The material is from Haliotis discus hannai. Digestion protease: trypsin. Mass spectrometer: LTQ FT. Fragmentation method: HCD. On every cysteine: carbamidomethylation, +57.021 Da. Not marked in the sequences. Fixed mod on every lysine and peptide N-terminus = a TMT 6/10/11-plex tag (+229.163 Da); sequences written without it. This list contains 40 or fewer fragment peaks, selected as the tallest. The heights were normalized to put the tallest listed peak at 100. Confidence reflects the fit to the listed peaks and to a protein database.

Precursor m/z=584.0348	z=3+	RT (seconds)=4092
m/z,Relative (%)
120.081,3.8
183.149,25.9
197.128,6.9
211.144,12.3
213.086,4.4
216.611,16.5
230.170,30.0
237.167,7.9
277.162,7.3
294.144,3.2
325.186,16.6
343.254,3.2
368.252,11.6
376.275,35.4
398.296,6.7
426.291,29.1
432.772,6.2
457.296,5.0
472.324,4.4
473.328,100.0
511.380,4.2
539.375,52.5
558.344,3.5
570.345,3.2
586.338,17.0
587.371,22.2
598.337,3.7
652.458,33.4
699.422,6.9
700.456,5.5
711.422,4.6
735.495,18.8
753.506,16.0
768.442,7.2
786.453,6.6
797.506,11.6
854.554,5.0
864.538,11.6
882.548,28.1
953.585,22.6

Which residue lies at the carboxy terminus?
That is lysine (K).

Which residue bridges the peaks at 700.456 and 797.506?
gap=97.050; residue=proline (P); residue mass=97.053

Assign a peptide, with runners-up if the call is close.
PVLLTEAPLNPK - almost certain, 99%

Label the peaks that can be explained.
- y1, 376.275
- y2, 473.328
- y2^2, 237.167
- y3, 587.371
- y4, 700.456
- y5, 797.506
- b2, 426.291
- b3, 539.375
- b4, 652.458
- b5, 753.506
- b6, 882.548
- b7, 953.585
- y3-NH3, 570.345
- b5-H2O, 735.495
- b6-H2O, 864.538
- a2, 398.296
- a3, 511.380
- a6, 854.554
- internal PL-CO, 183.149
- internal PL, 211.144
- internal PLN, 325.186
- whole tag, 230.170

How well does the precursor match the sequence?
The error is +1.1 ppm relative to the theoretical m/z of 584.0341.

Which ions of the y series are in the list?
y1, y2, y3, y4 and y5.

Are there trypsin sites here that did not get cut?
Zero missed sites.